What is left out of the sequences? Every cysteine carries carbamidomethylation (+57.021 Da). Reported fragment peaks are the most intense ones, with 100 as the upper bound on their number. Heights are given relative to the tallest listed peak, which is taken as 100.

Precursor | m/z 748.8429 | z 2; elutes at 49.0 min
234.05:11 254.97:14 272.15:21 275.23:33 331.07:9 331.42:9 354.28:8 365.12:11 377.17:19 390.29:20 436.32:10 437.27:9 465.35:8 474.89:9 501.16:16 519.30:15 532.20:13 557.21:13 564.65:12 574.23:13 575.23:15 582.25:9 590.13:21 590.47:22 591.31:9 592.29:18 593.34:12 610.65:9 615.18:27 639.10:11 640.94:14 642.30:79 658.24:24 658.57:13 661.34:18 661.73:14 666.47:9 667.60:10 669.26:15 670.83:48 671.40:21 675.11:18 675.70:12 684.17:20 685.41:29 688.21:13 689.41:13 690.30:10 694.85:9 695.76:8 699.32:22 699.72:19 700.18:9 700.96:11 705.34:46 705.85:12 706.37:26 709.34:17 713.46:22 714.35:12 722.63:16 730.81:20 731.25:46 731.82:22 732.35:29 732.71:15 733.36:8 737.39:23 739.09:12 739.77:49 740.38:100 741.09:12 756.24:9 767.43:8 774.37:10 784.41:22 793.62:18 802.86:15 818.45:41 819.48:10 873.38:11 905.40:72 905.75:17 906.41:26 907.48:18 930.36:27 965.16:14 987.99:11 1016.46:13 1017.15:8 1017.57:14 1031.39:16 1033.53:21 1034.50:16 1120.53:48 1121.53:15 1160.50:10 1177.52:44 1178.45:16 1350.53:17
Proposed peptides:
1) VGYGSQSLDAEDGAK: secure, 99%
Chemical formula: C62H97N17O26
Calculated monoisotopic mass: 1495.6791 Da
Precursor mass error: -5.2 ppm
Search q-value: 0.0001
Source protein: V-type proton ATPase subunit a (AB1Y20_010130, A0AB34K727)
Organism: Prymnesium parvum
Observed mass: 1495.671 Da
Order not fixed by the main ion series: D9-A10, G13-A14
Labelled peaks:
275.23	y3
377.17	b4
390.29	y4
436.32	a5
519.30	y5
574.23	b6-H2O
575.23	b6-NH3
592.29	b6
661.34	b7-H2O
670.83	y13²⁺
699.32	y14²⁺
705.34	y7
739.77	precursor-H2O²⁺
774.37	b8-H2O
818.45	y8
819.48	y8+i
905.40	y9
1016.46	y10-NH3
1033.53	y10
1034.50	y10+i
1120.53	y11
1121.53	y11+i
1160.50	y12-NH3
1177.52	y12
1178.45	y12+i
1350.53	b14

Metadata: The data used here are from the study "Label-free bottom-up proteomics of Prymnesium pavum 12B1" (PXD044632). Sample origin: Prymnesium parvum. Experimental condition: strain: 12B1; material: lyophilized cell pellet; extract: tryptic peptides (urea/SDS lysate). Proteins were digested with trypsin. Instrument: Orbitrap Fusion, CID. Fragment tolerance: 0.5 m/z.